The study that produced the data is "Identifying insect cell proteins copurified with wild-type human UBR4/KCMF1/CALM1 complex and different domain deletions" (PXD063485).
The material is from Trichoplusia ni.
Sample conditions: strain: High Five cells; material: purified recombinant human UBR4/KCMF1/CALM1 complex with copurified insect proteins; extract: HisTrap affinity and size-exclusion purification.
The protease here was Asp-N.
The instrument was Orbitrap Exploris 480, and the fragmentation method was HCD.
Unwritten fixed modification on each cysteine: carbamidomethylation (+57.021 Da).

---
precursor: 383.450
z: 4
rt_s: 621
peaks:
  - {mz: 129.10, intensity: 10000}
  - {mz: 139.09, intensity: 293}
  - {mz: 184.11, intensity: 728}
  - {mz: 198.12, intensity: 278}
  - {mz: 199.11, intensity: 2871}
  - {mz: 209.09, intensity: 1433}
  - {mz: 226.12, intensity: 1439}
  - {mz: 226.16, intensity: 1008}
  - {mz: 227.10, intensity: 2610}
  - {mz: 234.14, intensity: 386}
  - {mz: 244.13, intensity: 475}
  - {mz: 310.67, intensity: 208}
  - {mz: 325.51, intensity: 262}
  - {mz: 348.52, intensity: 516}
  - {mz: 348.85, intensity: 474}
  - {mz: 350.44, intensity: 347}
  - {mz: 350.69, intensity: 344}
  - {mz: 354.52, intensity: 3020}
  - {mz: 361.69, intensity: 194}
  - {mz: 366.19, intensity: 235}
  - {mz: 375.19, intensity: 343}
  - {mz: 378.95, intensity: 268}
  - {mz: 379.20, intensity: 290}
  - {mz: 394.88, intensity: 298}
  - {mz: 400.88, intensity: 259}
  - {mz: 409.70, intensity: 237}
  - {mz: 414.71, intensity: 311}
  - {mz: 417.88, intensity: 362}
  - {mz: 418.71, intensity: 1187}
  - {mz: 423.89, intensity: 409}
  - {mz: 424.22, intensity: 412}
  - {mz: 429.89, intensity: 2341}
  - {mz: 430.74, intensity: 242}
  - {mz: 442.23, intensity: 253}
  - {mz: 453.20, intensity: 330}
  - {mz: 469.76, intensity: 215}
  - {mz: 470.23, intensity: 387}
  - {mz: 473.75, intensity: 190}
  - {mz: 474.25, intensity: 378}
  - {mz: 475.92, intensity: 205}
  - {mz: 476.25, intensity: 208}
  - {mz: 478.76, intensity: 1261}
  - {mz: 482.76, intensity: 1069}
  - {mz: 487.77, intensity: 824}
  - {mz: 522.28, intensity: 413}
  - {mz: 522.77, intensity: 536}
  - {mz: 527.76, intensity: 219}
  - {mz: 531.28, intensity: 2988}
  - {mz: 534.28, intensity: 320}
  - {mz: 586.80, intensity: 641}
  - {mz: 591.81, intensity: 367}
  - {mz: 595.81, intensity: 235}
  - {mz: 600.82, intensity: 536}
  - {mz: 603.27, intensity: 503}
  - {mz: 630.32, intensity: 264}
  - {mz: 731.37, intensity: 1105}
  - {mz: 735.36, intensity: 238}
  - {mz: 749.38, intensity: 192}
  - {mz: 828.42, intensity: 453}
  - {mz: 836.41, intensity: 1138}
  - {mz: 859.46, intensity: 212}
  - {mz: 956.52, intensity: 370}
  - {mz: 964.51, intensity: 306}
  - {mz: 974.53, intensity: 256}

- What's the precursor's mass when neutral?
  The expression (m/z − 1.00728) × 4 evaluates to 1529.771 Da.

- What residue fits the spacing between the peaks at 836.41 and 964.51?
  The separation is 128.10, consistent with lysine (K) at residue mass 128.09.

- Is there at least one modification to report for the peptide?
  No, there is none to report.

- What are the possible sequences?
  DKPEPKTDRTEKS - 0.98

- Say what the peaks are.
  y2 +KS (234.14), y5++ +RTE (310.67), y6 +D (735.36), y7 +T (836.41), y7++ (418.71), y8 +K (964.51), y8++ (482.76), y9++ +P (531.28), y9+++ (354.52), y10++ +E (595.81), y11+++ +P (429.89), b2 +DK (244.13), b4 +PE (470.23), b9++ (534.28), b12+++ +TEK (475.92), y7-H2O++ (409.70), y8-H2O++ (473.75), y8-NH3++ (474.25), y9-H2O++ (522.28), y9-NH3++ (522.77), y10-H2O++ (586.80), b2-H2O (226.12), b2-NH3 (227.10), b4-NH3 (453.20), a4 (442.23), parent-H2O++++ (378.95), parent-NH3++++ (379.20), internal KP (226.16), b12+++ iso1 (476.25)

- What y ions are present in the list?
  y2, y5, y6, y7, y8, y9, y10 and y11.

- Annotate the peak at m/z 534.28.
  The ion b9++ gives the peak at m/z 534.28; it corresponds to the first 9 residues (DKPEPKTDR), charge 2+.